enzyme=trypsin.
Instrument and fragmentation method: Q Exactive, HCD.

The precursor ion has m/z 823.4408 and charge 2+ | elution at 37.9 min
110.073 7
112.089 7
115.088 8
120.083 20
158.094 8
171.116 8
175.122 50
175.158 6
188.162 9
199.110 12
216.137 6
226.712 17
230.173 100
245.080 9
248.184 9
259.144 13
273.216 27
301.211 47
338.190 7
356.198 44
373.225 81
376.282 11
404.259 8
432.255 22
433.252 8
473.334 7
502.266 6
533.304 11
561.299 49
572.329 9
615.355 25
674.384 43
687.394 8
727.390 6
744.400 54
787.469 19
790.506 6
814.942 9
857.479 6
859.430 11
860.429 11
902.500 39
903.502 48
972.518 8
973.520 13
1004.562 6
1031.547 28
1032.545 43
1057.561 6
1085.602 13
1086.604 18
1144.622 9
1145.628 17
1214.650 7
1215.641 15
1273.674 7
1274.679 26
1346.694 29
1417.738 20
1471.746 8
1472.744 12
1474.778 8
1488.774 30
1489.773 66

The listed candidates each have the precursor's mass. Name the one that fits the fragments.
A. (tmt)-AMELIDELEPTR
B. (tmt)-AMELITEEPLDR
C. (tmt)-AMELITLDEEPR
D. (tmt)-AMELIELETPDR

A fits best. The counts of b and y ions that match are 18 for A, 11 for B, 11 for C and 11 for D.

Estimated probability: 99%
Fragment ions:
112.089	Imm-R-NH3
158.094	y1-NH3
171.116	int(PT-CO)
175.122	y1
199.110	int(PT)
230.173	cleaved tag
245.080	int(DE)
259.144	y2-NH3
273.216	a1
301.211	b1
356.198	y3-NH3
373.225	y3
404.259	a2
432.255	b2
433.252	b2 13C
502.266	y4
533.304	a3
561.299	b3
615.355	y5
674.384	b4
744.400	y6
787.469	b5
814.942	prec-NH3²⁺
859.430	y7
860.429	y7 13C
902.500	b6
972.518	y8
1031.547	b7
1085.602	y9
1144.622	b8
1214.650	y10
1273.674	b9
Probably co-isolated: (tmt)-VNEWVAEITK(tmt), charge 2, m/z 823.98; its peaks: y1 376.282, b3 572.329, y5 790.506, b5 857.479, b7 1057.561